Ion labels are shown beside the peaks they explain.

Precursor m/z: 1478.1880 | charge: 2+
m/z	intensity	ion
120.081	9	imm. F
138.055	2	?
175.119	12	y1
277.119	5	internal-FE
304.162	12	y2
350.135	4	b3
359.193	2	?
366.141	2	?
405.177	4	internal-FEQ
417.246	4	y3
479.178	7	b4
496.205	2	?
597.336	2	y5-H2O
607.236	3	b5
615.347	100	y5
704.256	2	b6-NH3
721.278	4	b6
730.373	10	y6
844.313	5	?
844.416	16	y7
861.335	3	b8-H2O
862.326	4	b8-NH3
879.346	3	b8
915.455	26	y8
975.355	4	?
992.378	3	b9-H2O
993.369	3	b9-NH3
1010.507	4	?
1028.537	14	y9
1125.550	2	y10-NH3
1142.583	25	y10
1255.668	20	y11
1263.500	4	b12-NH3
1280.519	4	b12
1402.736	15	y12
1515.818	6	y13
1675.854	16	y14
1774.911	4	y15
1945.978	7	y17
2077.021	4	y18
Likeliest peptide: SDFEQNGTMGNVC(cam)LFLNLANDPTIER (very strong, 99%)
Mods: carbamidomethylation on C13
Formula: C125H195N35O44S2
Monoisotopic mass: 2954.3539 Da
Precursor error: +2.6 ppm
Explained intensity: 95%
Bond coverage: 20 of 25
From protein: V-type proton ATPase subunit B, kidney isoform (ATP6V1B1, P15313)
Position in protein: 240-265
Species: Homo sapiens

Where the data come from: The material is from Homo sapiens. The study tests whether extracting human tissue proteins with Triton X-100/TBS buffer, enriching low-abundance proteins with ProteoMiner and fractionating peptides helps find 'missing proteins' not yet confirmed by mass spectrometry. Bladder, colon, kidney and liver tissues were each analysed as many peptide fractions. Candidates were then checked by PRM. Conditions of this sample: material: kidney tissue; method: LC-MS/MS, Q Exactive HF. Digestion enzyme: trypsin. Fragmentation = HCD.